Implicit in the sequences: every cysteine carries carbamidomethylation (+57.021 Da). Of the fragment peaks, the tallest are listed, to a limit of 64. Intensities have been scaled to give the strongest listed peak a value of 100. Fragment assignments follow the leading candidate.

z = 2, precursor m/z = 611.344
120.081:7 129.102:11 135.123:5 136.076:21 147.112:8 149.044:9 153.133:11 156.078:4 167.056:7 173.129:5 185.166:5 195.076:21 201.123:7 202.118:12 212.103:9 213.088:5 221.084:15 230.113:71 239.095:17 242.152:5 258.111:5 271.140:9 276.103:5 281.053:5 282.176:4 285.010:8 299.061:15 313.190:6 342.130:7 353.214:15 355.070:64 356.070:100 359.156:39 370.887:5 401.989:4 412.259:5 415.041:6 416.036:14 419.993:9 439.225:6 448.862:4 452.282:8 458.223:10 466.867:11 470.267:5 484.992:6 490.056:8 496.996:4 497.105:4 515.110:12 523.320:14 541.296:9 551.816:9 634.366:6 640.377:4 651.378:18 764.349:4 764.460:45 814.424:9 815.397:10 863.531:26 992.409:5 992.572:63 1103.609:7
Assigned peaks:
135.123,y(1)-H2O
153.133,y(1)
202.118,a(2)
212.103,b(2)-H2O
213.088,b(2)-NH3
230.113,b(2)
242.152,int LQ
258.111,int QE
282.176,y(2)
313.190,int LQA
342.130,b(3)-NH3
353.214,y(3)
359.156,b(3)
412.259,int VLQA
452.282,y(4)
458.223,b(4)
470.267,int QEVL
523.320,y(5)
551.816,y(10)-H2O^2
651.378,y(6)
764.460,y(7)
863.531,y(8)
992.572,y(9)
1103.609,y(10)-NH3
Potential peptides:
#1 TQEVLQAVAEK(+6.02): 99%
Modified residues: a heavy SILAC label on K11
Molecular formula: C46[13C]6H90N14O19
Calculated monoisotopic mass: 1220.6708 Da
Protein: A-kinase anchor protein 12 (AKAP12, Q02952)
Location: 1039-1049
Species: Homo sapiens
Neutral mass: 1220.673 Da
Residues whose order the peaks leave open: T1-Q2

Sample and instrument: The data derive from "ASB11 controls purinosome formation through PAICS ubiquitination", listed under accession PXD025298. Derived from Homo sapiens. The study asks how the E3 ligase adaptor ASB11 controls purinosome formation through ubiquitination of the purine synthesis enzyme PAICS. Cells overexpressing ASB11 (heavy SILAC) or an empty vector (light SILAC) were treated with MG132 and mixed, and ubiquitinated peptides were enriched to map ASB11 substrates. Sample conditions: material: kidney cells; treatment: proteasome inhibitor MG132; dose: 1 mM; time: 16 hours; medium: SILAC DMEM with 10% dialyzed fetal bovine serum; extract: K-ε-GG ubiquitin remnant peptide enrichment; method: SILAC (heavy Arg10/Lys6 vs light), Orbitrap Elite; silac mix: ASB11 overexpression (heavy) vs empty vector (light). For digestion, trypsin was used. Which fragmentation method? HCD.